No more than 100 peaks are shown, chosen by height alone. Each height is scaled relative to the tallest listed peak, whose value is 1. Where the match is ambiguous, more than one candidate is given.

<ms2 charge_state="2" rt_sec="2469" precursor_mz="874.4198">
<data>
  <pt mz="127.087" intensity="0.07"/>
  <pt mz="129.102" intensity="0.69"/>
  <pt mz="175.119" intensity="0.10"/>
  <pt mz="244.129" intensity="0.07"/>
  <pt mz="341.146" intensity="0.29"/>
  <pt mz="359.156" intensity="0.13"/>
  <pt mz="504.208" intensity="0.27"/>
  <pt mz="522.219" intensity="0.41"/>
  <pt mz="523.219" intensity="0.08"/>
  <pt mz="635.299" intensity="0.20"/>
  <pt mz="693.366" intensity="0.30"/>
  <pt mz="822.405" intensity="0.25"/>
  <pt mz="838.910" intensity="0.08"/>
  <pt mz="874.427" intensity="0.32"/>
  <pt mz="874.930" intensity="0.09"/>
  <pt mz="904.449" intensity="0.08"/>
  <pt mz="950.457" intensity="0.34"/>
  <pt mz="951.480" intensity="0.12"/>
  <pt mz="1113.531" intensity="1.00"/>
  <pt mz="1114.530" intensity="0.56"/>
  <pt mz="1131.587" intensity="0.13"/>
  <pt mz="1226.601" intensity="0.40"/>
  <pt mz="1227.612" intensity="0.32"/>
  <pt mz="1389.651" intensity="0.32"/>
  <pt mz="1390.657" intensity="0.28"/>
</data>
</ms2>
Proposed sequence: DDKYIYQEGQSVFR
Posterior probability: 99%
Modified residues: none; Molecular formula: C78H114N20O26; Calculated monoisotopic mass: 1746.8213 Da; Mass error: +2.1 ppm; Explained intensity: 77%; Protein match: Beta-ketoacyl-[acyl-carrier-protein] synthase III (fabH, A0A9R0NU14); Location: 206-219; Neutral mass: 1746.825 Da; Stretches of unproven order: D1-K3, G9-F13
Annotation: 175.119: y(1), 244.129: internal DK, 341.146: b(3)-H2O, 359.156: b(3), 504.208: b(4)-H2O, 522.219: b(4), 523.219: b(4) iso1, 635.299: b(5), 693.366: y(6), 822.405: y(7), 950.457: y(8), 1113.531: y(9), 1114.530: y(9) iso1, 1226.601: y(10), 1227.612: y(10) iso1, 1389.651: y(11), 1390.657: y(11) iso1

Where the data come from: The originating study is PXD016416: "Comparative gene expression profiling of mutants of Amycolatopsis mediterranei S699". Organism of origin: Amycolatopsis mediterranei S699. The sample: material: cells. Proteolytic enzyme: trypsin. These spectra were measured on Q Exactive.